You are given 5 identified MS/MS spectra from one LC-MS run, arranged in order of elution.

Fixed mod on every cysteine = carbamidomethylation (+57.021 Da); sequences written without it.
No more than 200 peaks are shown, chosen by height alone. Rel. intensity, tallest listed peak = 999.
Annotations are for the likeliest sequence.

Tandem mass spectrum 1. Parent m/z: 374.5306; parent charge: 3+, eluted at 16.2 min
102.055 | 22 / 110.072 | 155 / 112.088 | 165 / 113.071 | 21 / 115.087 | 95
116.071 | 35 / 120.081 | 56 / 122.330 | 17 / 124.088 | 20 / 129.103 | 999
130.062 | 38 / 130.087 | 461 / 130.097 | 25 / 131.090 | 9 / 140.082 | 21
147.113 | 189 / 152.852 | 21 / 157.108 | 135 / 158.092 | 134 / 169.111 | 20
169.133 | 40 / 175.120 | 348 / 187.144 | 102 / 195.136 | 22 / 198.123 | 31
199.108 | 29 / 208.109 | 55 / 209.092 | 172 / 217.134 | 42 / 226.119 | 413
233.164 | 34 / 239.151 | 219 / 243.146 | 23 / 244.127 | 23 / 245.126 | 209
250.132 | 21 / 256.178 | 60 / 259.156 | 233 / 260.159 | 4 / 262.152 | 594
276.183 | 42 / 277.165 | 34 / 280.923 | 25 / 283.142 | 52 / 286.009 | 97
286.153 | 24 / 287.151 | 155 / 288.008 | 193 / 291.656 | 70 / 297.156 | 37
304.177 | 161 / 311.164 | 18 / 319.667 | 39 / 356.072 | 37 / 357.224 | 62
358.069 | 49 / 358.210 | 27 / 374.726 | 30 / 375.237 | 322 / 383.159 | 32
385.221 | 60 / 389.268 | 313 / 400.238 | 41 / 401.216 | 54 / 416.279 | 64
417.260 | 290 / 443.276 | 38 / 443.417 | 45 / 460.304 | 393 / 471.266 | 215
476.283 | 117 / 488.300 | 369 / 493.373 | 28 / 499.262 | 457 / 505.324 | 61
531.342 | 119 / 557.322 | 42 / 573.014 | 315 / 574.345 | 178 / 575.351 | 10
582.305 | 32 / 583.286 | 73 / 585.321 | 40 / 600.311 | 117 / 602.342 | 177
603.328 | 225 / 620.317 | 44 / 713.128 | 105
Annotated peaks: 175.120 [y1 +R] | 262.152 [y2 +S] | 476.283 [y4 +TL] | 256.178 [b2 +VR] | 385.221 [b3 +E] | 499.262 [b4 +N] | 157.108 [y1-H2O] | 158.092 [y1-NH3] | 245.126 [y2-NH3] | 358.210 [y3-NH3] | 239.151 [b2-NH3] | 120.081 [b2-NH3^2] | 582.305 [b5-CH4SO] | 357.224 [a3] | 471.266 [a4] | 102.055 [E immonium] | 112.088 [R-NH3 immonium]
Likeliest peptide: VRENM(ox)TLSR, near certain
PTMs: oxidation on M5; Elemental formula: C44H80N16O16S

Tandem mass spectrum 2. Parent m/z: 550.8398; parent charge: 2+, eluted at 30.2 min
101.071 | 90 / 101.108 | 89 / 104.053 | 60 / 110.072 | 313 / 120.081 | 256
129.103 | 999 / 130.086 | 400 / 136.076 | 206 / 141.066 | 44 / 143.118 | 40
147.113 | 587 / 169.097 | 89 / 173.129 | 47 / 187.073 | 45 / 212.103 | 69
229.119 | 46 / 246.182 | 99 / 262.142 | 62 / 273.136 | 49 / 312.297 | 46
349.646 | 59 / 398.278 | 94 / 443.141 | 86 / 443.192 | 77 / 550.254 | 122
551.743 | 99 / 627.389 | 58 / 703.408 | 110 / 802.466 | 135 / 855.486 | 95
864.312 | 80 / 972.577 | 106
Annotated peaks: 147.113 [y1 +K] | 246.182 [y2 +V] | 802.466 [y7] | 972.577 [y9 +GL] | 398.278 [b4] | 129.103 [y1-H2O] | 130.086 [y1-NH3] | 169.097 [b2-NH3] | 101.108 [a1] | 101.071 [Q immonium]
Likeliest peptide: KGLVLDQTVK, near certain
PTMs: none; Elemental formula: C49H89N13O15

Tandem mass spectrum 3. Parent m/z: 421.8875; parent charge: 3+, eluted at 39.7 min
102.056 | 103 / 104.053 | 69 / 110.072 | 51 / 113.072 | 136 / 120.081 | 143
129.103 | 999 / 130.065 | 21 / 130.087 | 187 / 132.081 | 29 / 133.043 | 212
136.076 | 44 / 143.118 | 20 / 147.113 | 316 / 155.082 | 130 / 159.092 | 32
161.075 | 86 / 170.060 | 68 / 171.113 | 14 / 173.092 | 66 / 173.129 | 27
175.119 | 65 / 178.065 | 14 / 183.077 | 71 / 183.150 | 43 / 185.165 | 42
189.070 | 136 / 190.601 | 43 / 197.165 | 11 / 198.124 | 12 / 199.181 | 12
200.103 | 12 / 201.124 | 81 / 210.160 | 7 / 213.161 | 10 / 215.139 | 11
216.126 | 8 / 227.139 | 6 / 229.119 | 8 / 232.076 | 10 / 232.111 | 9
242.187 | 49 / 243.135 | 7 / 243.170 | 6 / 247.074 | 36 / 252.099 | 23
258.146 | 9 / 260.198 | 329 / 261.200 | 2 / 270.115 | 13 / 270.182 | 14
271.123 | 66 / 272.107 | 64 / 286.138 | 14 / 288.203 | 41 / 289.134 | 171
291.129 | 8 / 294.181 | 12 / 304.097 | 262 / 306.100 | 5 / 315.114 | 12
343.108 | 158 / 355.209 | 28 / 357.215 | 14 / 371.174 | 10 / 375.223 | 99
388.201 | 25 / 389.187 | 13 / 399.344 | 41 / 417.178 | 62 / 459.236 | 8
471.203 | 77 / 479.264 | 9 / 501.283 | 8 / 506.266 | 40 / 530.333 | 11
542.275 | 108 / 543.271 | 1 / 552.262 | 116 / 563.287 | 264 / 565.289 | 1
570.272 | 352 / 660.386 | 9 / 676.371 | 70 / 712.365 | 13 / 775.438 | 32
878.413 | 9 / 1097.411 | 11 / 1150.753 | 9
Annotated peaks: 147.113 [y1 +K] | 260.198 [y2 +L] | 375.223 [y3 +D] | 506.266 [y4 +M] | 563.287 [y5 +G] | 676.371 [y6 +L] | 775.438 [y7 +V] | 129.103 [y1-H2O] | 130.087 [y1-NH3] | 242.187 [y2-H2O] | 243.170 [y2-NH3] | 357.215 [y3-H2O] | 183.077 [b2-H2O] | 343.108 [b3-H2O] | 471.203 [b4-H2O] | 570.272 [b5-H2O] | 102.056 [a1] | 173.092 [a2] | 270.182 [VLG internal] | 304.097 [GMD internal] | 388.201 [CKV internal] | 417.178 [LGMD internal] | 459.236 [ACKV internal] | 501.283 [CKVL internal] | 104.053 [M immonium] | 133.043 [C(cam) immonium] | 261.200 [y2 M+1]
Likeliest peptide: EACKVLGMDLK, near certain
PTMs: only the fixed ones; Elemental formula: C53H94N14O17S2

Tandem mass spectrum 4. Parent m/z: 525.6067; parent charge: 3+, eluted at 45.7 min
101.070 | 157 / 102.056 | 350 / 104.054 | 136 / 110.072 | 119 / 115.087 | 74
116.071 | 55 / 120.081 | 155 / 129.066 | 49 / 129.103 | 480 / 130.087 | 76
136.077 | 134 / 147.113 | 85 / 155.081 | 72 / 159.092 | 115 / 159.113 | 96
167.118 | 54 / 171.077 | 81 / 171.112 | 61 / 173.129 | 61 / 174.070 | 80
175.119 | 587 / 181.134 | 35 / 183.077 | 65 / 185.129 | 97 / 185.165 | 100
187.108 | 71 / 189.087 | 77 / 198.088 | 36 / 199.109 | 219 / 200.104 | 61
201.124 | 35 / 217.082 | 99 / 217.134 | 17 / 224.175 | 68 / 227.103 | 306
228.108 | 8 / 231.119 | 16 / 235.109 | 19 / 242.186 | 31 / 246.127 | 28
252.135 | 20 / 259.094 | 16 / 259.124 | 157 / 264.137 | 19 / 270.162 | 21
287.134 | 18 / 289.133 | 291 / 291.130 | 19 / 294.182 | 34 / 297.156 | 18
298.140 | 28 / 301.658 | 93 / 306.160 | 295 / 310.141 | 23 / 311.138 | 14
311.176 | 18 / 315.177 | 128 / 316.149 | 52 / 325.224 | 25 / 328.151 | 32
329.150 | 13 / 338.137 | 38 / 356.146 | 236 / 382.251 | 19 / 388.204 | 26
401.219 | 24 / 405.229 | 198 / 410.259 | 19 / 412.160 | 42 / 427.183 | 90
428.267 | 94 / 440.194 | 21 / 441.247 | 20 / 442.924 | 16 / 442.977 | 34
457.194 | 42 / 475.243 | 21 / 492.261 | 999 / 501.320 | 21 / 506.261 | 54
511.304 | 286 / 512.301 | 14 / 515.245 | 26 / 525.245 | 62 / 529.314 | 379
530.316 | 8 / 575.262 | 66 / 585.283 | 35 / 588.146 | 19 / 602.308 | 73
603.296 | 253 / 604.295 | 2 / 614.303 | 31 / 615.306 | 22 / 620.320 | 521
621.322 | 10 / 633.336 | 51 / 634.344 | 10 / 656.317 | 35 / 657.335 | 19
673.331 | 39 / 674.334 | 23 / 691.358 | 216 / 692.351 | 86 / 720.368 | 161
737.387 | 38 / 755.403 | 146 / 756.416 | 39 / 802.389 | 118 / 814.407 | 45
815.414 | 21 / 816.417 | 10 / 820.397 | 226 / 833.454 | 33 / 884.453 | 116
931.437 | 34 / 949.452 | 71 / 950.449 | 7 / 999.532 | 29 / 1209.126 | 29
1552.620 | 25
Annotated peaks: 175.119 [y1 +R] | 306.160 [y2 +M] | 405.229 [y3 +V] | 492.261 [y4 +S] | 620.320 [y5 +Q] | 691.358 [y6 +A] | 820.397 [y7 +E] | 242.186 [b2 +KL] | 428.267 [b3 +W] | 529.314 [b4 +T] | 755.403 [b6 +PE] | 884.453 [b7 +E] | 289.133 [y2-NH3] | 388.204 [y3-NH3] | 602.308 [y5-H2O] | 603.296 [y5-NH3] | 301.658 [y5-H2O^2] | 802.389 [y7-H2O] | 931.437 [y8-H2O] | 224.175 [b2-H2O] | 410.259 [b3-H2O] | 511.304 [b4-H2O] | 501.320 [a4] | 159.113 [SV-CO internal] | 171.112 [TP-CO internal] | 187.108 [SV internal] | 199.109 [TP internal] | 200.104 [AQ internal] | 227.103 [PE internal] | 259.094 [EE internal] | 287.134 [AQS internal] | 310.141 [TPE-H2O internal] | 328.151 [TPE internal] | 338.137 [PEE-H2O internal] | 356.146 [PEE internal] | 401.219 [LWT internal] | 427.183 [PEEA internal] | 457.194 [TPEE internal] | 101.070 [Q immonium] | 102.056 [E immonium] | 104.054 [M immonium] | 159.092 [W immonium] | 228.108 [PE internal M+1] | 530.316 [b4 M+1] | 604.295 [y5-NH3 M+1] | 621.322 [y5 M+1]
Likeliest peptide: KLWTPEEAQSVMR, near certain
PTMs: none; Elemental formula: C69H111N19O21S

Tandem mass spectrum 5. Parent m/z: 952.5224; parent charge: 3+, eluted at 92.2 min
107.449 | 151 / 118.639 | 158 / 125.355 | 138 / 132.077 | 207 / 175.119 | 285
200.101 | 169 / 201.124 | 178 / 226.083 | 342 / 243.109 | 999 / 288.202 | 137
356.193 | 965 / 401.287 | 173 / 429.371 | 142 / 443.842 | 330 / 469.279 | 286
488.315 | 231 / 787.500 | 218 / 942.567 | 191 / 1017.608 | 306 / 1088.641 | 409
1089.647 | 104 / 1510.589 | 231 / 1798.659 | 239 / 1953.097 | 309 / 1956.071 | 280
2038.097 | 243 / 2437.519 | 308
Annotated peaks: 175.119 [y1 +R] | 288.202 [y2 +L] | 401.287 [y3 +L] | 488.315 [y4 +S] | 787.500 [y7 +SVL] | 243.109 [b2 +NQ] | 356.193 [b3 +I] | 469.279 [b4 +L] | 226.083 [b2-NH3] | 201.124 [LS internal]
Likeliest peptide: NQILVQSGTAMLAQANQATQSVLSLLR, very likely
PTMs: none; Elemental formula: C121H211N37O40S

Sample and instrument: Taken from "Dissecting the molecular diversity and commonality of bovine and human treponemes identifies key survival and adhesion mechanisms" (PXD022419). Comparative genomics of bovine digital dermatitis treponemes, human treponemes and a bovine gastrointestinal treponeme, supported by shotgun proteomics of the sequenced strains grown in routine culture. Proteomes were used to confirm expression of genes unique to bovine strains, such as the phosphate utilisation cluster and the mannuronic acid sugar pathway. Recorded for this sample: material: cell pellet. The digestion used trypsin. Instrument of acquisition: Q Exactive.